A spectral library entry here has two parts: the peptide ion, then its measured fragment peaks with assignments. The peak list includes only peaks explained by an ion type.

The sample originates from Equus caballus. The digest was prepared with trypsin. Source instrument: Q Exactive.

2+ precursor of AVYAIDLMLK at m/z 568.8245
130.087 8 y1-NH3
136.076 100 imm. Y
143.118 59 a2
147.113 11 y1
171.113 18 b2
201.124 8 int ID-CO
207.113 21 int YA-CO
217.137 5 int LM-CO
229.119 10 int ID
235.108 15 int YA
245.132 5 int LM
260.197 13 y2
300.156 11 int AID
334.177 6 b3
342.201 8 int IDL
360.159 7 int DLM
391.237 8 y3
413.239 7 int AIDL
463.219 9 int YAID
473.243 4 int IDLM
504.322 10 y4
619.349 9 y5
732.432 9 y6
803.472 10 y7
966.536 7 y8
Confidence: 99%